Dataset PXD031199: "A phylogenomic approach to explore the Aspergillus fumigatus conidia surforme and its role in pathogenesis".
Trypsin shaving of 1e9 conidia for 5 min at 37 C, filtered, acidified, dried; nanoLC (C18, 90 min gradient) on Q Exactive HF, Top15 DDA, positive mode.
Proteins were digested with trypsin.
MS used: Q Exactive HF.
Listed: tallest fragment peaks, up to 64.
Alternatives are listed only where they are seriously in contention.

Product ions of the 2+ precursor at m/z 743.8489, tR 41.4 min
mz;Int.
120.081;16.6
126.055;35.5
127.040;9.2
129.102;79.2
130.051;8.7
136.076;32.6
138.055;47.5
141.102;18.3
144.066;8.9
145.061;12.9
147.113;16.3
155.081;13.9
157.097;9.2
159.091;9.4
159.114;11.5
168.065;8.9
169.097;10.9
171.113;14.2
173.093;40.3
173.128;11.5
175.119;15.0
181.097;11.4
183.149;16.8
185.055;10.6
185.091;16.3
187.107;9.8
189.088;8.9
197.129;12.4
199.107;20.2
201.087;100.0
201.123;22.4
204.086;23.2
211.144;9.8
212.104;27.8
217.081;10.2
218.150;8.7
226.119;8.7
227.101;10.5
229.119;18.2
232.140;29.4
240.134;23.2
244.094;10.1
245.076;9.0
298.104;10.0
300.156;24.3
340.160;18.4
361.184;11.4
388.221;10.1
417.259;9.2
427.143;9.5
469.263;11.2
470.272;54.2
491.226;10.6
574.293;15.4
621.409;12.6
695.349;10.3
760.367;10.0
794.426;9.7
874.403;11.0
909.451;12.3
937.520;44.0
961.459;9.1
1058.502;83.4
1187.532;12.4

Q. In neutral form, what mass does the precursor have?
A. 1485.683 Da = 2 × (m/z − 1.00728).

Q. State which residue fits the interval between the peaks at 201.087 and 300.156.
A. The match is valine (V): gap 99.069, residue mass 99.068.

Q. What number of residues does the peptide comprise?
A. The peptide has 13 residues.

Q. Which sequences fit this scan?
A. AEVEPSNWNVEGR
P(correct): 99%
Competing matches: none in contention

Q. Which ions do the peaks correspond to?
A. 175.119 -> y1 | 232.140 -> y2 | 361.184 -> y3 | 574.293 -> y5 | 760.367 -> y6 | 874.403 -> y7 | 961.459 -> y8 | 1058.502 -> y9 | 1187.532 -> y10 | 201.087 -> b2 | 300.156 -> b3 | 173.093 -> a2 | 159.091 -> immonium W